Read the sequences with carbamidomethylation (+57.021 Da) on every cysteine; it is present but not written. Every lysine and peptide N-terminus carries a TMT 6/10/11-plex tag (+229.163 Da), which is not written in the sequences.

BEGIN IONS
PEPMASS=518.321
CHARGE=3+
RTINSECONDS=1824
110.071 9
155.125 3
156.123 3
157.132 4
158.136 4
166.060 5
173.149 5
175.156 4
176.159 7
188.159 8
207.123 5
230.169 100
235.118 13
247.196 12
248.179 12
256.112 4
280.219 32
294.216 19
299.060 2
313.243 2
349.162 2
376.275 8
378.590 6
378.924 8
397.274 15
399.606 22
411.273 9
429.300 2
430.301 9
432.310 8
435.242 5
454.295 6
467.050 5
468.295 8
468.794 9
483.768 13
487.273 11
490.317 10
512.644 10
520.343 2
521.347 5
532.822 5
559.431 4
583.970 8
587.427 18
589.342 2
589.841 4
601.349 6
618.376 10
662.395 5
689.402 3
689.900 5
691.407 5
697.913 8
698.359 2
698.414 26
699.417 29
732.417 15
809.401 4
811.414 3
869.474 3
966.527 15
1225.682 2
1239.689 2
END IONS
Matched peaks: 376.275 y(1)+, 490.317 y(2)+, 618.376 y(3)+, 732.417 y(4)+, 869.474 y(5)+, 435.242 y(5)++, 966.527 y(6)+, 483.768 y(6)++, 587.427 b(1)+, 294.216 b(1)++, 411.273 b(3)++, 468.295 b(4)++, 589.342 b(6)++, 601.349 y(3)-NH3+, 559.431 a(1)+, 512.644 prec-NH3+++, 349.162 int. PHN, 110.071 immonium H, 230.169 intact tag, 468.794 b(4)++ isotope
Call: KPHNQNK
Conf.: confident
Mods: only the fixed ones
Elemental formula: C60[13C]12H120N17[15N]3O17
Theoretical neutral mass: 1551.9454 Da
Explained intensity: 45%
Bonds covered: 6 of 6
Residues whose order the peaks leave open: none

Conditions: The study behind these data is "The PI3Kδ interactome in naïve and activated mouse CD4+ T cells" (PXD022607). The analysed material came from Mus musculus. Sample details: material: CD4+ T cell blasts; extract: streptavidin affinity purification; mixed: p110δ-AviTag vs control pull-down, unstimulated vs TCR-stimulated. The proteins were cleaved with trypsin. The fragmentation method was HCD, and the measurements were made on Q Exactive Plus.